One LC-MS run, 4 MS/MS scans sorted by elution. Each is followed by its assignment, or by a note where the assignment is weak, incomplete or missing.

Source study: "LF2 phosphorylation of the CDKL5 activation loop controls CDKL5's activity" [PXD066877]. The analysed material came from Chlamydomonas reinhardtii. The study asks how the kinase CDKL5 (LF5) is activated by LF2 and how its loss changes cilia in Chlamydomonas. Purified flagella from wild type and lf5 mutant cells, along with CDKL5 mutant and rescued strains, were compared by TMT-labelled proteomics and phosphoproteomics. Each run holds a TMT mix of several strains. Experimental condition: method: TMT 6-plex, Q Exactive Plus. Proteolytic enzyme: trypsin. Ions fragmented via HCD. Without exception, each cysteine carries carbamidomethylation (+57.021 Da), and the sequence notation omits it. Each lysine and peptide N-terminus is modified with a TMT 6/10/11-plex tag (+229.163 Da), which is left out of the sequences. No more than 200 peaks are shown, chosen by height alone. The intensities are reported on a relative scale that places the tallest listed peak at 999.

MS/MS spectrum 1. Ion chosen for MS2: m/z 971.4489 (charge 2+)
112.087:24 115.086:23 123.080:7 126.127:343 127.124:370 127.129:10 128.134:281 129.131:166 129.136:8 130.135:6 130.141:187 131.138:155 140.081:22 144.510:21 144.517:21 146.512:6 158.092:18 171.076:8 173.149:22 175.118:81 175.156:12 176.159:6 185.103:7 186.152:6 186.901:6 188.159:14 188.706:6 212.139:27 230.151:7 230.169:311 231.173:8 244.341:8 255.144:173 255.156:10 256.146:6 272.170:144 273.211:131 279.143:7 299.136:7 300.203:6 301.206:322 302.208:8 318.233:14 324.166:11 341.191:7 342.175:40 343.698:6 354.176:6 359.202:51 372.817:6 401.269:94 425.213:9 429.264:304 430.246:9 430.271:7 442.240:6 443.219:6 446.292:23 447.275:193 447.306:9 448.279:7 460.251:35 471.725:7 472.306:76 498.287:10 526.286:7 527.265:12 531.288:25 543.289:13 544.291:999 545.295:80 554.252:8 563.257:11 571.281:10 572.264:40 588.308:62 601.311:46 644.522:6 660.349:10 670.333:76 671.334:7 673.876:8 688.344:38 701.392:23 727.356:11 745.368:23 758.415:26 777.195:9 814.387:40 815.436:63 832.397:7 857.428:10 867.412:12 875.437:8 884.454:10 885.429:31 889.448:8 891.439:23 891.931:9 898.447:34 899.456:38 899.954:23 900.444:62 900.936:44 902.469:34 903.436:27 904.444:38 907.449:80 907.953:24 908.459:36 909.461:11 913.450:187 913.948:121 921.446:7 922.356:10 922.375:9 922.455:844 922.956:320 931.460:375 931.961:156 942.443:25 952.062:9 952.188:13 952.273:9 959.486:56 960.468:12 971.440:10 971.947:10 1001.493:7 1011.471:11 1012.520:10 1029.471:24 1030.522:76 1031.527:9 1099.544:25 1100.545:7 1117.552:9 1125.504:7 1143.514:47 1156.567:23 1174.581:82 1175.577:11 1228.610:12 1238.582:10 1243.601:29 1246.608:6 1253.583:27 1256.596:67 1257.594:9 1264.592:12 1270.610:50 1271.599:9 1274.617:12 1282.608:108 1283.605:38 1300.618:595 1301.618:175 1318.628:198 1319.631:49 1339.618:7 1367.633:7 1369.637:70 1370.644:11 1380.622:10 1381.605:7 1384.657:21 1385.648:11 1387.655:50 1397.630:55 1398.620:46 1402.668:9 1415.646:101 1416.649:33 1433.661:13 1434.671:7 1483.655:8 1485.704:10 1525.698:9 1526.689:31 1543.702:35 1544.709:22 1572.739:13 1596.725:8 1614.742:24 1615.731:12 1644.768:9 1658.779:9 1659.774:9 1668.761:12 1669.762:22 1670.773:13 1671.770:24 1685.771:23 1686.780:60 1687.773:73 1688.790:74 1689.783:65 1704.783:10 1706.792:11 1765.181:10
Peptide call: AQN(deam)GS(ph)GSAGSGGLGATSPR (prob. 90%)
Formula: C71[13C]4H126N24[15N]O33P
Error: +2.1 ppm
Protein: Uncharacterized protein (CHLRE_12g484900v5, A0A2K3D1R4)
Fragment annotation: 112.087 = immonium R-NH3; 126.127 = reporter ion; 127.124 = reporter ion; 127.129 = reporter ion; 128.134 = reporter ion; 129.131 = reporter ion; 129.136 = reporter ion; 130.135 = reporter ion; 130.141 = reporter ion; 131.138 = reporter ion; 158.092 = y1-NH3; 175.118 = y1; 230.169 = cleaved tag; 231.173 = cleaved tag 13C; 255.144 = y2-NH3; 256.146 = y2-NH3 13C; 272.170 = y2; 273.211 = a1; 301.206 = b1; 302.208 = b1 13C; 341.191 = y3-H2O; 342.175 = y3-NH3; 359.202 = y3; 401.269 = a2; 429.264 = b2; 430.271 = b2 13C; 442.240 = y4-H2O; 443.219 = y4-NH3; 460.251 = y4; 527.265 = b3-NH3; 531.288 = y5; 544.291 = b3; 545.295 = b3 13C; 571.281 = y6-NH3; 588.308 = y6; 601.311 = b4; 670.333 = b5-H3PO4; 671.334 = b5-H3PO4 13C; 701.392 = y7; 727.356 = b6-H3PO4; 758.415 = y8; 814.387 = b7-H3PO4; 815.436 = y9; 884.454 = y10-H2O; 885.429 = b8-H3PO4; 902.469 = y10; 922.455 = precursor-H3PO4++; 922.956 = precursor-H3PO4++ 13C; 942.443 = b9-H3PO4; 959.486 = y11; 971.440 = precursor++; 971.947 = precursor++ 13C; 1012.520 = y12-H2O; 1029.471 = b10-H3PO4; 1030.522 = y12; 1031.527 = y12 13C; 1099.544 = y13-H2O; 1100.545 = y13-H2O 13C; 1117.552 = y13; 1143.514 = b12-H3PO4; 1156.567 = y14-H2O; 1174.581 = y14; 1175.577 = y14 13C; 1243.601 = y15-H3PO4; 1256.596 = b13-H3PO4; 1257.594 = b13-H3PO4 13C; 1300.618 = y16-H3PO4; 1301.618 = y16-H3PO4 13C; 1384.657 = b15-H3PO4; 1415.646 = y17-H3PO4; 1416.649 = y17-H3PO4 13C; 1485.704 = b16-H3PO4; 1543.702 = y18-H3PO4; 1544.709 = y18-H3PO4 13C; 1572.739 = b17-H3PO4

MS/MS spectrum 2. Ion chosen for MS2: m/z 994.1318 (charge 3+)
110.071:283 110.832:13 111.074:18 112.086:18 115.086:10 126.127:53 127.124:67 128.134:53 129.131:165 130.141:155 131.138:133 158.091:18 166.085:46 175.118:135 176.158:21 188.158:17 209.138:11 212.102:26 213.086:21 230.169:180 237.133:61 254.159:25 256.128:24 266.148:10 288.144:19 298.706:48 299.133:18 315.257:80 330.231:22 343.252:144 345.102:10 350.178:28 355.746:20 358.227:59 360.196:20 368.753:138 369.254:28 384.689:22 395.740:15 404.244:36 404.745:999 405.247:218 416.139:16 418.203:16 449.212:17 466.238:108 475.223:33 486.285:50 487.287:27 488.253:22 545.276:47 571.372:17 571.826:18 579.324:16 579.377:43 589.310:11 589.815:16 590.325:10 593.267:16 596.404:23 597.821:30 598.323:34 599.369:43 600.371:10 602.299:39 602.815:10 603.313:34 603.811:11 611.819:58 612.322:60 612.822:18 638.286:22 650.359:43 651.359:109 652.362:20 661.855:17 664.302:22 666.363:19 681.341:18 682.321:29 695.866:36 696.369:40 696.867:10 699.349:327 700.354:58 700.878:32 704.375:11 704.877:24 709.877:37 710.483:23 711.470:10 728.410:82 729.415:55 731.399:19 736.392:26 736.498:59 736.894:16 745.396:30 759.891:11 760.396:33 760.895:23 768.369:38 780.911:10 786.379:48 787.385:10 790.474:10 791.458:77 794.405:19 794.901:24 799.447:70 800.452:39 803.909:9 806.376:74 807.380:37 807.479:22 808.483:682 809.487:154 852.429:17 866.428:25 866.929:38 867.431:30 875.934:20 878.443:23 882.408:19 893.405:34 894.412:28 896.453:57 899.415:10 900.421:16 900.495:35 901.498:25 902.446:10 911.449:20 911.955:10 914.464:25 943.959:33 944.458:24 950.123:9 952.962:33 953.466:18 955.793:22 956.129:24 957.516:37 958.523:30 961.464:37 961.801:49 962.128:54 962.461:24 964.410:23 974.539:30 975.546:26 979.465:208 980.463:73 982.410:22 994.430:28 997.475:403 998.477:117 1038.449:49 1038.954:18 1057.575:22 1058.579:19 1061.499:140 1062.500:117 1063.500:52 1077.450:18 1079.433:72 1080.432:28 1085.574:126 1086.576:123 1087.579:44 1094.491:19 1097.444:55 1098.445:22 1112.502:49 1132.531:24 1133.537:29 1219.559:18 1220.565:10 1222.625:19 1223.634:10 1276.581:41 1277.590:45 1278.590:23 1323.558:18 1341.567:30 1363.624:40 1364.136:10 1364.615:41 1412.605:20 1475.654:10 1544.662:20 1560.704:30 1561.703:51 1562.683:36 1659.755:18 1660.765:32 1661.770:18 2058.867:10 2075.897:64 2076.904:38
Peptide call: QQLEATGQHVS(ph)QSGSAPASPAYGGADR with an M+1 precursor (prob. 80%); QQLEATGQHVS(ph)Q(deam)SGSAPASPAYGGADR (prob. 15%)
The extra dalton could be deamidation or an isotope peak.
Protein: Flagellar associated protein (CHLRE_06g268650v5, A0A2K3DN67)
Fragment annotation, taking the likeliest candidate: 110.071 = immonium H; 111.074 = immonium H 13C; 112.086 = immonium R-NH3; 126.127 = reporter ion; 127.124 = reporter ion; 128.134 = reporter ion; 129.131 = reporter ion; 130.141 = reporter ion; 131.138 = reporter ion; 158.091 = y1-NH3; 175.118 = y1; 230.169 = cleaved tag; 256.128 = internal SAP; 330.231 = a1; 358.227 = b1; 418.203 = y4; 475.223 = y5; 486.285 = b2; 487.287 = b2 13C; 571.372 = a3; 599.369 = b3; 600.371 = b3 13C; 602.815 = b9-H2O++; 603.313 = b9-H2O++ 13C; 603.811 = b9-H2O++ 13C2; 611.819 = b9++; 612.322 = b9++ 13C; 612.822 = b9++ 13C2; 638.286 = y6; 695.866 = b11-H3PO4++; 696.369 = b11-H3PO4++ 13C; 696.867 = b11-H3PO4++ 13C2; 728.410 = b4; 729.415 = b4 13C; 759.891 = b12-H3PO4++; 760.396 = b12-H3PO4++ 13C; 760.895 = b12-H3PO4++ 13C2; 799.447 = b5; 800.452 = b5 13C; 806.376 = y8; 807.380 = y8 13C; 893.405 = y9; 894.412 = y9 13C; 900.495 = b6; 901.498 = b6 13C; 957.516 = b7; 958.523 = b7 13C; 1057.575 = a8; 1058.579 = a8 13C; 1061.499 = y11; 1062.500 = y11 13C; 1063.500 = y11 13C2; 1085.574 = b8; 1086.576 = b8 13C; 1087.579 = b8 13C2; 1132.531 = y12; 1133.537 = y12 13C; 1219.559 = y13; 1220.565 = y13 13C; 1222.625 = b9; 1223.634 = b9 13C; 1276.581 = y14; 1277.590 = y14 13C; 1278.590 = y14 13C2; 1363.624 = y15; 1560.704 = y17-H3PO4; 1561.703 = y17-H3PO4 13C; 1659.755 = y18-H3PO4; 1660.765 = y18-H3PO4 13C; 1661.770 = y18-H3PO4 13C2

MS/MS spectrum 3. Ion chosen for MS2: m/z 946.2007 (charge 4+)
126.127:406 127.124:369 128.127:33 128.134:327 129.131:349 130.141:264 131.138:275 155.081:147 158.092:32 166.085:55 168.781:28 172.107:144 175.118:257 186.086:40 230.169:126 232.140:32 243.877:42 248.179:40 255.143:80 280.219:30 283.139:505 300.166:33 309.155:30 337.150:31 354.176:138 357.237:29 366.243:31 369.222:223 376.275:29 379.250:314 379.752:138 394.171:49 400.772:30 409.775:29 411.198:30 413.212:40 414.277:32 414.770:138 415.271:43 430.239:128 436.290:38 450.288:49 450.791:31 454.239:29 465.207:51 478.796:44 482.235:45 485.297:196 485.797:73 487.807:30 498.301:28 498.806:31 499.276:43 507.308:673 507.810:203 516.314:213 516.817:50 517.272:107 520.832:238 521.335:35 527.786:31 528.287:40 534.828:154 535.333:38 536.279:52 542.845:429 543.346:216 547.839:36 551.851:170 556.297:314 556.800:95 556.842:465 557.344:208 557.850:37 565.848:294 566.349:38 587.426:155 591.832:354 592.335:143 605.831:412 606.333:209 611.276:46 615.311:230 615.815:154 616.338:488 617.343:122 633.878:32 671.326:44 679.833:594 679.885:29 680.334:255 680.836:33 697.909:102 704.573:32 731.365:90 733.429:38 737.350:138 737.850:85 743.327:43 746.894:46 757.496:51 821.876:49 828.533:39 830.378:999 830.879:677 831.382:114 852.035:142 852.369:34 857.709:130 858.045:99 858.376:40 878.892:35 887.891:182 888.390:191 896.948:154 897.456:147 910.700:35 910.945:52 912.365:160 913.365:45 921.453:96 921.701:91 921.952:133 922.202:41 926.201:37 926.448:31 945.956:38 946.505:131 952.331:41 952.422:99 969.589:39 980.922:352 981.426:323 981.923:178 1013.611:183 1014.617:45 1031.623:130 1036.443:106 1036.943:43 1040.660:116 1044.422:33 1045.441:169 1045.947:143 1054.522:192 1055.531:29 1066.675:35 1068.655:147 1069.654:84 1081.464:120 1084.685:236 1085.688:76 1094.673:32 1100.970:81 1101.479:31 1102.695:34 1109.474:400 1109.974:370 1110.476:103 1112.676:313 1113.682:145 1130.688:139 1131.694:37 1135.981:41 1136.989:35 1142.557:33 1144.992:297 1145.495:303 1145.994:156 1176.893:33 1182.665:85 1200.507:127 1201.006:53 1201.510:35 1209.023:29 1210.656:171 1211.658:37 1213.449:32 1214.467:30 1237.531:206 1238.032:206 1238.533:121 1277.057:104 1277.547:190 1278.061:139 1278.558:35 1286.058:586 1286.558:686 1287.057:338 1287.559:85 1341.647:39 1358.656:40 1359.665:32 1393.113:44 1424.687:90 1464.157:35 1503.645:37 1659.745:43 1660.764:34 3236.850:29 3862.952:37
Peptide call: KTS(ph)AAGGVPGQAGAEGEDGEDEASPSRDVSPTGR with an M+1 precursor (prob. 65%); KT(ph)SAAGGVPGQAGAEGEDGEDEASPSRDVSPTGR with an M+1 precursor (prob. 30%)
Too few site-determining ions to place the modification firmly.
Protein: Flagellar associated protein (CHLRE_02g077600v5, A0A2K3E0D7)
Fragment annotation, taking the likeliest candidate: 126.127 = reporter ion; 127.124 = reporter ion; 128.127 = reporter ion; 128.134 = reporter ion; 129.131 = reporter ion; 130.141 = reporter ion; 131.138 = reporter ion; 155.081 = internal PG; 158.092 = y1-NH3; 175.118 = y1; 186.086 = internal GQ; 230.169 = cleaved tag; 232.140 = y2; 283.139 = internal PGQ; 354.176 = internal PGQA; 379.250 = b3-H3PO4++; 379.752 = b3-H3PO4++ 13C; 411.198 = internal PGQAG; 413.212 = y4-NH3; 414.770 = b4-H3PO4++; 415.271 = b4-H3PO4++ 13C; 430.239 = y4; 450.288 = b5-H3PO4++; 450.791 = b5-H3PO4++ 13C; 478.796 = b6-H3PO4++; 482.235 = internal PGQAGA; 499.276 = b5++; 507.308 = b7-H3PO4++; 507.810 = b7-H3PO4++ 13C; 517.272 = y5; 527.786 = b6++; 528.287 = b6++ 13C; 536.279 = y10++; 556.297 = b7++; 556.800 = b7++ 13C; 556.842 = b8-H3PO4++; 557.344 = b8-H3PO4++ 13C; 557.850 = b8-H3PO4++ 13C2; 587.426 = b1; 605.831 = b8++; 606.333 = b8++ 13C; 615.311 = y12++; 615.815 = y12++ 13C; 616.338 = y6; 617.343 = y6 13C; 633.878 = b10-H3PO4++; 671.326 = y13-NH3++; 679.833 = y13++; 680.334 = y13++ 13C; 680.836 = y13++ 13C2; 697.909 = b11-H3PO4++; 731.365 = y7; 733.429 = b12-H3PO4++; 737.350 = y14++; 737.850 = y14++ 13C; 746.894 = b11++; 757.496 = b3-H3PO4; 828.533 = b4-H3PO4; 830.378 = y16++; 830.879 = y16++ 13C; 831.382 = y16++ 13C2; 857.709 = y26+++; 858.045 = y26+++ 13C; 858.376 = y26+++ 13C2; 878.892 = y17-H2O++; 887.891 = y17++; 888.390 = y17++ 13C; 921.453 = precursor-H3PO4++++; 921.701 = precursor-H3PO4++++ 13C; 921.952 = precursor-H3PO4++++ 13C2; 922.202 = precursor-H3PO4++++ 13C3; 980.922 = y19++; 981.426 = y19++ 13C; 981.923 = y19++ 13C2; 1013.611 = b7-H3PO4; 1014.617 = b7-H3PO4 13C; 1036.443 = y20-H2O++; 1036.943 = y20-H2O++ 13C; 1045.441 = y20++; 1045.947 = y20++ 13C; 1054.522 = y10-NH3; 1055.531 = y10-NH3 13C; 1100.970 = y22-NH3++; 1101.479 = y22-NH3++ 13C; 1109.474 = y22++; 1109.974 = y22++ 13C; 1110.476 = y22++ 13C2; 1112.676 = b8-H3PO4; 1113.682 = b8-H3PO4 13C; 1135.981 = y23-H2O++; 1144.992 = y23++; 1145.495 = y23++ 13C; 1145.994 = y23++ 13C2; 1182.665 = a8; 1200.507 = y24-NH3++; 1201.006 = y24-NH3++ 13C; 1201.510 = y24-NH3++ 13C2; 1209.023 = y24++; 1210.656 = b8; 1211.658 = b8 13C; 1237.531 = y25++; 1238.032 = y25++ 13C; 1238.533 = y25++ 13C2; 1277.057 = y26-H2O++; 1277.547 = y26-NH3++; 1286.058 = y26++; 1286.558 = y26++ 13C; 1287.057 = y26++ 13C2; 1287.559 = y26++ 13C3; 1358.656 = y13; 1359.665 = y13 13C; 1659.745 = y16

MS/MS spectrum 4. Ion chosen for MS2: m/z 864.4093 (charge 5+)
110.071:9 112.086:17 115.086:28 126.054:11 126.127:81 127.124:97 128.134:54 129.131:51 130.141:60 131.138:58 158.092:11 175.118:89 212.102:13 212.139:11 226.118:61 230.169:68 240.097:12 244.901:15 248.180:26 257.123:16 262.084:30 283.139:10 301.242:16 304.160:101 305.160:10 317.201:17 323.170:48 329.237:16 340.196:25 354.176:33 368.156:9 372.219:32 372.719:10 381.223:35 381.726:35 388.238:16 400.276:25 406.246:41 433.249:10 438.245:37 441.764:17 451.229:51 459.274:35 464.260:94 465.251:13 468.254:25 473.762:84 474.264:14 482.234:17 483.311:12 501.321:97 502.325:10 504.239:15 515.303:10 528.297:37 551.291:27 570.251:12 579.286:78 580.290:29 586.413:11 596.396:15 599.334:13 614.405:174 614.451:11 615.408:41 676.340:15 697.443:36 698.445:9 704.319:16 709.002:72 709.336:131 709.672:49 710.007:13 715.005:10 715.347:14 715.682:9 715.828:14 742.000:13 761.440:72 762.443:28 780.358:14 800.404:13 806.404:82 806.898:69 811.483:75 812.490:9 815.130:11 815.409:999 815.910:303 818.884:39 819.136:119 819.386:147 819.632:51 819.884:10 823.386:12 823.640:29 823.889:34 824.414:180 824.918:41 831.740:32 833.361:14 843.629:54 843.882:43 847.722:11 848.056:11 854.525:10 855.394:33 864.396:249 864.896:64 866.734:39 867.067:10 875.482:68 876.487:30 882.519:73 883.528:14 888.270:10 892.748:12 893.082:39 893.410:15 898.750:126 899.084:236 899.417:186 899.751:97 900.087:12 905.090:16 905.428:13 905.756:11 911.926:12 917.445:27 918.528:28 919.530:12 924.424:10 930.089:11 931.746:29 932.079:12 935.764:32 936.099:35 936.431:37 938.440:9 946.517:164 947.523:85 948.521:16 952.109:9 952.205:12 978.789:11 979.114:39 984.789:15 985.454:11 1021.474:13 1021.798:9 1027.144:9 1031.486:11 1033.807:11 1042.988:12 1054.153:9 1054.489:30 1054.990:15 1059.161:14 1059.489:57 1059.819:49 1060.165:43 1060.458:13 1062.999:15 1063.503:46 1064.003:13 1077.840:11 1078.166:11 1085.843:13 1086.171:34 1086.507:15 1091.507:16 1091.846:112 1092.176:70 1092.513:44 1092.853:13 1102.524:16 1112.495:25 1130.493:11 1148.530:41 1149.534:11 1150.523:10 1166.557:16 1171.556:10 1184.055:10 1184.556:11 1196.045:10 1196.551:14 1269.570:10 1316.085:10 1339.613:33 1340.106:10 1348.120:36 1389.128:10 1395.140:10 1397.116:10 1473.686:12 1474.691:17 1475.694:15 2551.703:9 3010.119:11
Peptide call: VATLM(ox)NAPPQQQPGGATADGGVRQS(ph)QSGRAPEEAEAEER with an M+2 precursor (prob. 55%); VATLM(ox)NAPPQQQPGGATADGGVRQSQS(ph)GRAPEEAEAEER with an M+2 precursor (prob. 15%); VATLM(ox)NAPPQQQPGGAT(ph)ADGGVRQSQSGRAPEEAEAEER with an M+2 precursor (prob. 5%)
Too few site-determining ions to place the modification firmly.
Fragment annotation, taking the likeliest candidate: 112.086 = immonium R-NH3; 126.127 = reporter ion; 127.124 = reporter ion; 128.134 = reporter ion; 129.131 = reporter ion; 130.141 = reporter ion; 131.138 = reporter ion; 158.092 = y1-NH3; 175.118 = y1; 230.169 = cleaved tag; 301.242 = a1; 304.160 = y2; 329.237 = b1; 400.276 = b2; 483.311 = b3-H2O; 501.321 = b3; 502.325 = b3 13C; 504.239 = y4; 586.413 = a4; 596.396 = b4-H2O; 614.405 = b4; 615.408 = b4 13C; 697.443 = b5-CH4SO; 698.445 = b5-CH4SO 13C; 704.319 = y6; 715.828 = y13++; 761.440 = b5; 762.443 = b5 13C; 811.483 = b6-CH4SO; 812.490 = b6-CH4SO 13C; 833.361 = y7; 875.482 = b6; 876.487 = b6 13C; 882.519 = b7-CH4SO; 883.528 = b7-CH4SO 13C; 918.528 = a7; 919.530 = a7 13C; 946.517 = b7; 947.523 = b7 13C; 948.521 = b7 13C2; 1062.999 = y20-H3PO4++; 1063.503 = y20-H3PO4++ 13C; 1064.003 = y20-H3PO4++ 13C2; 1130.493 = y10; 1269.570 = y11-NH3